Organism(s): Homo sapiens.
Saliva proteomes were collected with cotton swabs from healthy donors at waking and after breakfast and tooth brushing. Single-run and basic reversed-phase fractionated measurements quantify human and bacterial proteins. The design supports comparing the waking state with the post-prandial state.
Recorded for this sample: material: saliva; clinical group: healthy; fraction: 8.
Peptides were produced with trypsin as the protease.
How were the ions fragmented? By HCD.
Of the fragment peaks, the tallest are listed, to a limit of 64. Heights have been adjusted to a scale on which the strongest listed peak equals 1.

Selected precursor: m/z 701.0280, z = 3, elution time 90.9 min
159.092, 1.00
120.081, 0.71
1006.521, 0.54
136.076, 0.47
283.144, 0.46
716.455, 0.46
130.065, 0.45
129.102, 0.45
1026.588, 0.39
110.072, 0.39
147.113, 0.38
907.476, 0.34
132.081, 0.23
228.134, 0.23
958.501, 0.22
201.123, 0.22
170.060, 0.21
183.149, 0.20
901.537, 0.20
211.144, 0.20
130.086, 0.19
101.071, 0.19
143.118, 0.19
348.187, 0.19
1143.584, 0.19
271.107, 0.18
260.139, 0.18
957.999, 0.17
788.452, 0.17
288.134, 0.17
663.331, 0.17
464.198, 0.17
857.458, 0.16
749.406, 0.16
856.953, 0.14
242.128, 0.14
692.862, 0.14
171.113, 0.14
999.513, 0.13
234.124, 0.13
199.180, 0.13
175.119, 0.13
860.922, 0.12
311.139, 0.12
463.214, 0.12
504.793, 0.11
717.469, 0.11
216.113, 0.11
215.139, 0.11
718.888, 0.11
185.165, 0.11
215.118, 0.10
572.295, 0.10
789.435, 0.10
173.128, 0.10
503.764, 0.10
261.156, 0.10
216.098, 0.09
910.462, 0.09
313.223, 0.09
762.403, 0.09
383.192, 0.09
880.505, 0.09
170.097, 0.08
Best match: WTTSQLLQHPFVTVDSNK, probability 0.99
Modifications: none
Labelled peaks: 101.071 -> Imm-Q | 110.072 -> Imm-H | 120.081 -> Imm-F | 129.102 -> y1-H2O | 130.086 -> y1-NH3 | 147.113 -> y1 | 159.092 -> Imm-W | 173.128 -> internal VT-CO | 201.123 -> internal VT | 216.098 -> internal SQ | 260.139 -> a2 | 261.156 -> y2 | 288.134 -> b2 | 348.187 -> y3 | 463.214 -> y4 | 503.764 -> y9^2 | 572.295 -> y10^2 | 663.331 -> y6 | 692.862 -> y12^2 | 749.406 -> y13^2 | 762.403 -> y7 | 856.953 -> y15^2 | 857.458 -> y15^2 iso1 | 907.476 -> y16^2 | 957.999 -> y17^2 | 958.501 -> b8 | 1006.521 -> y9 | 1143.584 -> y10